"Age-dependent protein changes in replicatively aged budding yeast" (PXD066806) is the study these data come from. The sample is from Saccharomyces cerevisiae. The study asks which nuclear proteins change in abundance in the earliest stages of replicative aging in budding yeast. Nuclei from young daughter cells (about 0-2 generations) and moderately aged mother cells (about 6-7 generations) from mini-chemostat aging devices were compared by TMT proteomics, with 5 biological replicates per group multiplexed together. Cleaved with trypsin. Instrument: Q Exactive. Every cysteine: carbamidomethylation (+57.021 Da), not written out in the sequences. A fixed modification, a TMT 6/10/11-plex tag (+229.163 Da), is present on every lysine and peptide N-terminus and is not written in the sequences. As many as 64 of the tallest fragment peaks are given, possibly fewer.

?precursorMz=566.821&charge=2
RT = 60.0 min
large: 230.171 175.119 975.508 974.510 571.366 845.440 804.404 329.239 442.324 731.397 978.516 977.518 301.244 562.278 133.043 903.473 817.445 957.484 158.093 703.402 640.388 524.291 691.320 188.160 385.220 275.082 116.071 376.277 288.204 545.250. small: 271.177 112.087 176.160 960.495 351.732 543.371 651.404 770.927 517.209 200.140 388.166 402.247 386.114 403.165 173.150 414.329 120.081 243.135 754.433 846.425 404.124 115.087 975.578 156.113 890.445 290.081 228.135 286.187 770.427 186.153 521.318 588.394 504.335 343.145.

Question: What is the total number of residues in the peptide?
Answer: Number of residues: 7.

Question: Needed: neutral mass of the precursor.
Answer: 1131.627 Da, where the mass equals 2 times (m/z − 1.00728).

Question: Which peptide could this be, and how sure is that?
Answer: VIECNIR, probability 99%

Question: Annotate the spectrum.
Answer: {"112.087": "imm. R-17", "133.043": "imm. C(cam)", "158.093": "y(1)-17", "175.119": "y(1)", "200.140": "internal NI-28", "228.135": "internal NI", "230.171": "whole tag", "243.135": "internal IE", "271.177": "y(2)-17", "275.082": "internal CN", "288.204": "y(2)", "290.081": "internal EC", "301.244": "a(1)", "329.239": "b(1)", "385.220": "y(3)-17", "386.114": "internal ECN-18", "388.166": "internal CNI", "402.247": "y(3)", "403.165": "internal IEC", "404.124": "internal ECN", "414.329": "a(2)", "442.324": "b(2)", "517.209": "internal IECN", "543.371": "a(3)", "545.250": "y(4)-17", "562.278": "y(4)", "571.366": "b(3)", "691.320": "y(5)", "703.402": "a(4)", "731.397": "b(4)", "804.404": "y(6)", "817.445": "a(5)", "845.440": "b(5)"}

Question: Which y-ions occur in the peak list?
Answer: y1, y2, y3, y4, y5 and y6.

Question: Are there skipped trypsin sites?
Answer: No, none.

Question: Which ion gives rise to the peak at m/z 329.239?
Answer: The signal at m/z 329.239 is annotated b(1): the first residue (V), charge 1+.

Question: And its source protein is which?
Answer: Carbamoyl phosphate synthase arginine-specific large chain (CPA2, P03965), residues 859 to 865.